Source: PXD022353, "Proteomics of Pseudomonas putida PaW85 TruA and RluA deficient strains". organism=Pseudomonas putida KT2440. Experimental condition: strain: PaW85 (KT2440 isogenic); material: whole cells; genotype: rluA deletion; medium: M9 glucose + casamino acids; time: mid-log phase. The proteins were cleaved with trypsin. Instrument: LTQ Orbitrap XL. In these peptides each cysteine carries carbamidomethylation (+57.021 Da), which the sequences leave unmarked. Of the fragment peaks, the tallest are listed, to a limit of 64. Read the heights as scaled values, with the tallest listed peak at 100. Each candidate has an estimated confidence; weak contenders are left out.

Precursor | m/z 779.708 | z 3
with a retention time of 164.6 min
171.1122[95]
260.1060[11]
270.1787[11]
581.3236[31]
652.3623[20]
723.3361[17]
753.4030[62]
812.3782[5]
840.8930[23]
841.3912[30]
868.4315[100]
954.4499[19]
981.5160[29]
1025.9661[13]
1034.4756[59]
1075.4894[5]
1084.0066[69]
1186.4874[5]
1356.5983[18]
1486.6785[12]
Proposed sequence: AVVCNIGHFDNEIDTAFMRK
Conf.: high
Modifications: only the fixed ones
Cleavages seen: 11 of 19
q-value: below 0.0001
From protein: Adenosylhomocysteinase (ahcY, A5WA09)
Protein positions: 316-335
Measured neutral mass: 2336.102 Da
Order taken from the database: A1-V2, N5-I6, F9-E12, F17-K20
Annotated peaks:
| m/z | ion |
|---|---|
| 171.1122 | b2+ |
| 260.1060 | VC internal |
| 270.1787 | b3+ |
| 581.3236 | y4+ |
| 652.3623 | y5+ |
| 753.4030 | y6+ |
| 812.3782 | y13++ |
| 840.8930 | y14++ |
| 841.3912 | y14++ M+1 |
| 868.4315 | y7+ |
| 954.4499 | y16++ |
| 981.5160 | y8+ |
| 1025.9661 | y17-NH3++ |
| 1034.4756 | y17++ |
| 1075.4894 | y18-NH3++ |
| 1084.0066 | y18++ |
| 1356.5983 | b12+ |
| 1486.6785 | y12+ |